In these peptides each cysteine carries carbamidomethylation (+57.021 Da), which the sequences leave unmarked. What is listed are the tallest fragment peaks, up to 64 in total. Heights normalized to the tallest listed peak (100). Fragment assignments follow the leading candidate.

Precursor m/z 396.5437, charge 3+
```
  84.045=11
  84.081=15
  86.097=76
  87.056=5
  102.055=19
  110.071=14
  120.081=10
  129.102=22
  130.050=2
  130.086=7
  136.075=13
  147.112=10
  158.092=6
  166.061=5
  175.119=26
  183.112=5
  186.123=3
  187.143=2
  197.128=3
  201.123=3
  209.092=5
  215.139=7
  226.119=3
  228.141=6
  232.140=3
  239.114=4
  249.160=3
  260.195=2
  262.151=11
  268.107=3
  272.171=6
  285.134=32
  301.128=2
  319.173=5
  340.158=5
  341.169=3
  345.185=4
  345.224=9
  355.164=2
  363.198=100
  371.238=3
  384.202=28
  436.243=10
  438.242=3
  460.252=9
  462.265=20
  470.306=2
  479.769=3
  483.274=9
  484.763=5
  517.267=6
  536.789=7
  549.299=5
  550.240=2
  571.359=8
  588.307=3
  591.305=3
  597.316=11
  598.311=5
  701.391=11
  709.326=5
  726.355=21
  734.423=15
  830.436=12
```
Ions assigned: 175.119: y1 | 262.151: y2 | 363.198: y3 | 462.265: y4 | 591.305: y5 | 285.134: b2 | 384.202: b3 | 483.274: b4 | 597.316: b5 | 726.355: b6 | 158.092: y1-NH3 | 345.185: y3-H2O | 709.326: b6-NH3 | 355.164: b6-NH3^2+ | 183.112: internal VT-H2O | 201.123: internal VT | 84.045: Imm-E-H2O | 87.056: Imm-N | 102.055: Imm-E | 110.071: Imm-H | 120.081: Imm-F
Sequences that fit: {"FHVVNEVTSR": "99%"}
Mods: none
Elemental formula: C52H82N16O16
Precursor mass error: -0.2 ppm

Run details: Species of origin: Nasonia vitripennis. The proteins were cleaved with trypsin. Recorded on Q Exactive HF.